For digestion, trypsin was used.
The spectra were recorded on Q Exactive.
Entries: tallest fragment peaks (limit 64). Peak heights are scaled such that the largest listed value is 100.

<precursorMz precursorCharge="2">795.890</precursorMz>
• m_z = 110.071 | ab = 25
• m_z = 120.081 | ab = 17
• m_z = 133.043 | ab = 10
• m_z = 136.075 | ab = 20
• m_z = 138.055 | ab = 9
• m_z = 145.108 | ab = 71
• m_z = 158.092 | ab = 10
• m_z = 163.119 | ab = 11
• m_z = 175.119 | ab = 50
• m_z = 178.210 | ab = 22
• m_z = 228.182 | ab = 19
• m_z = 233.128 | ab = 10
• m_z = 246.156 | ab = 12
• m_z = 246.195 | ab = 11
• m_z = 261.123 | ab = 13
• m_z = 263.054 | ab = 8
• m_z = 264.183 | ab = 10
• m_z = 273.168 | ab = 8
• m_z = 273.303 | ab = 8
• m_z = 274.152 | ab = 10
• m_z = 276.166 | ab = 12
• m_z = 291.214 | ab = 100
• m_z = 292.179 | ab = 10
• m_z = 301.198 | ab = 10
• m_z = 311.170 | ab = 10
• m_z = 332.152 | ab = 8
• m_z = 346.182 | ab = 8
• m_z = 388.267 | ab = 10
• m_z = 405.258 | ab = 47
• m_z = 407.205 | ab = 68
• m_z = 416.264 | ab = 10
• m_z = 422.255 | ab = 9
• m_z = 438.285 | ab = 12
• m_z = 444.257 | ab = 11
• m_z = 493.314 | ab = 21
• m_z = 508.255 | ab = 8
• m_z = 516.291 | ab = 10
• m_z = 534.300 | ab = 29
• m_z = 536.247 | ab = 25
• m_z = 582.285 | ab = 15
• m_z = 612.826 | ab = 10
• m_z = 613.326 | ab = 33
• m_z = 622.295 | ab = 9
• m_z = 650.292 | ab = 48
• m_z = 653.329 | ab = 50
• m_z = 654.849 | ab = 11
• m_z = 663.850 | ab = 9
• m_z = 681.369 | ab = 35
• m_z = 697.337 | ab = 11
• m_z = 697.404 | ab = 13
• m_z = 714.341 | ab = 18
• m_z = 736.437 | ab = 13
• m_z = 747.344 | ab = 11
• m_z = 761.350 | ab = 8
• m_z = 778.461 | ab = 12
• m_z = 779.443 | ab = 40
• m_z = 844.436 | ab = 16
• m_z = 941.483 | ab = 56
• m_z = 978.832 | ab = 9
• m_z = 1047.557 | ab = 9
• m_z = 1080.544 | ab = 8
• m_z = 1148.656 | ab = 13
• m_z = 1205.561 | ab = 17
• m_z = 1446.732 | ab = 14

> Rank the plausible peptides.
(itraq4)-FDENPYFENK(itraq4)
Reliability: 99%
Also possible: none

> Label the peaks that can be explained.
291.21 → y1+
405.26 → y2+
534.30 → y3+
681.37 → y4+
844.44 → y5+
941.48 → y6+
292.18 → b1+
407.21 → b2+
536.25 → b3+
650.29 → b4+
747.34 → b5+
516.29 → y3-H2O+
264.18 → a1+
508.26 → a3+
622.30 → a4+
233.13 → int. PY-CO
261.12 → int. PY
120.08 → imm F
136.08 → imm Y
145.11 → tag ion